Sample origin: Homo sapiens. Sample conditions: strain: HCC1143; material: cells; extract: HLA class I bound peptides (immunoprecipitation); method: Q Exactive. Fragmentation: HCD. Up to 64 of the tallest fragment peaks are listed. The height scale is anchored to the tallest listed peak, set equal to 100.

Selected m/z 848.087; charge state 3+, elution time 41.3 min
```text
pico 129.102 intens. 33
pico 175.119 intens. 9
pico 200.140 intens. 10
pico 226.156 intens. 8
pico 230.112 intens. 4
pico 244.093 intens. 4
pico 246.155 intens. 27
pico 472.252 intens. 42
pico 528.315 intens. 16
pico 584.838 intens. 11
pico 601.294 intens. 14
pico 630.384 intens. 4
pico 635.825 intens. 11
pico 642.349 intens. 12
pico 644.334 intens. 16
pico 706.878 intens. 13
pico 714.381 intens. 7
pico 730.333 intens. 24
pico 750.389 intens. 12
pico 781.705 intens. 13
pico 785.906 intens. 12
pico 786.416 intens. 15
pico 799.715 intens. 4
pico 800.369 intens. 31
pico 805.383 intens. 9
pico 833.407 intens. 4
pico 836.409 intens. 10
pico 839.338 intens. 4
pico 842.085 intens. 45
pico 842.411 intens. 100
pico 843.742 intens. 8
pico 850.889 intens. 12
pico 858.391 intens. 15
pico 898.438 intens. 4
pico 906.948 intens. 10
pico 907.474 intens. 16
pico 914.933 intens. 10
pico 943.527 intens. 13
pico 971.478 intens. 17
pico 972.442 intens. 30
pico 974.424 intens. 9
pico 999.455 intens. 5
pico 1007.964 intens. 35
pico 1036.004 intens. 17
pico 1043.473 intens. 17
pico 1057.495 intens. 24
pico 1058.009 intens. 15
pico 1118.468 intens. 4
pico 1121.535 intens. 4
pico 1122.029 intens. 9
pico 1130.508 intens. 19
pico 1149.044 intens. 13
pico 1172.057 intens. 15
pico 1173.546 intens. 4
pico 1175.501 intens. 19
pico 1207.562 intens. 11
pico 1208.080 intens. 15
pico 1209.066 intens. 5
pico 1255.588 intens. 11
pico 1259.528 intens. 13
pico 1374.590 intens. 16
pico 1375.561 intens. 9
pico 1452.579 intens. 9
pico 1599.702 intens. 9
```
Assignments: 175.119 = y1, 200.140 = b2, 226.156 = int(PK), 230.112 = int(TQ), 246.155 = y2, 472.252 = y4, 528.315 = b5, 584.838 = b11++, 601.294 = y5, 642.349 = b12++, 706.878 = b13++, 714.381 = b7, 730.333 = y6, 750.389 = b14++, 781.705 = y21+++, 785.906 = b15++, 800.369 = y14++, 805.383 = y22+++, 842.085 = precursor-H2O+++, 842.411 = precursor-NH3+++, 850.889 = y15++, 858.391 = y7, 898.438 = b17-NH3++, 906.948 = b17++, 914.933 = y16++, 943.527 = b9, 971.478 = b18++, 972.442 = y8, 999.455 = y18-NH3++, 1007.964 = y18++, 1036.004 = b19++, 1043.473 = y9, 1057.495 = y19++, 1121.535 = y20++, 1122.029 = y20++ M+1, 1130.508 = y10, 1149.044 = b21++, 1172.057 = y21++, 1207.562 = y22++, 1259.528 = y11, 1374.590 = y12, 1599.702 = y14
Suggested sequence: KATQVGEKTPKDESANQEEPEAR
Conf.: 99%
Could also be: nothing close
Calculated monoisotopic mass: 2541.2307 Da; Explained intensity: 76%; Bond coverage: 19 of 22; Source protein: Vasodilator-stimulated phosphoprotein (VASP, P50552); Protein positions: 276-298; Organism: Homo sapiens; Measured neutral mass: 2541.239 Da; Stretches of unproven order: G6-E7, P10-K11, P20-E21